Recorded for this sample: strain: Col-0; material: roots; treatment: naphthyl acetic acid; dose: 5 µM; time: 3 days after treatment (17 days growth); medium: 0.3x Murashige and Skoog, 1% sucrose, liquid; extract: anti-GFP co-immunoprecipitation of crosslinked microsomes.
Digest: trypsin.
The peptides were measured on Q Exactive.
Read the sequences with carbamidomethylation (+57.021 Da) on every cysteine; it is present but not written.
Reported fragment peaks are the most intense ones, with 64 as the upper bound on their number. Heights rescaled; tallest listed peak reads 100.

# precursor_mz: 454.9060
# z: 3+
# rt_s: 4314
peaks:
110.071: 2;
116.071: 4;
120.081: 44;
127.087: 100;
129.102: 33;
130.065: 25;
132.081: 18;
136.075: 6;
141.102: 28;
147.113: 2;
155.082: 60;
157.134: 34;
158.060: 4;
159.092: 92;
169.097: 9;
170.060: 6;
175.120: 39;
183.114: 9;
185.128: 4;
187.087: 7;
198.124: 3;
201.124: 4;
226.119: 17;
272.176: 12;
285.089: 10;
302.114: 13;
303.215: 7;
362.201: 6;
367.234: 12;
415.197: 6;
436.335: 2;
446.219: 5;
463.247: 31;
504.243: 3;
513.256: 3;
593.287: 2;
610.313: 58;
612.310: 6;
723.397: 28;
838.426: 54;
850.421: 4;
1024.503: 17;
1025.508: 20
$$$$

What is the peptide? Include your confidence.
1. GPALWDIFCKR - almost certain, 99%

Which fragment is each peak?
y1: 175.120
y2: 303.215
y3: 463.247
y4: 610.313
y5: 723.397
y5^2: 362.201
y6: 838.426
y7: 1024.503
b2: 155.082
b3: 226.119
y3-NH3: 446.219
y4-NH3: 593.287
y7-NH3^2: 504.243
a2: 127.087
a3: 198.124
int PA-CO: 141.102
int AL-CO: 157.134
int PA: 169.097
int AL: 185.128
int WD: 302.114
int LWD: 415.197
immonium F: 120.081
immonium W: 159.092
y7 isotope: 1025.508

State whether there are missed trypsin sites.
The number of missed sites is 1: after K10.

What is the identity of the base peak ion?
m/z 127.087, ion a2, the first 2 residues (GP), charge 1+, minus CO.

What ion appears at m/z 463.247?
Ion y3 is the peak at m/z 463.247: the last 3 residues (CKR), charge 1+.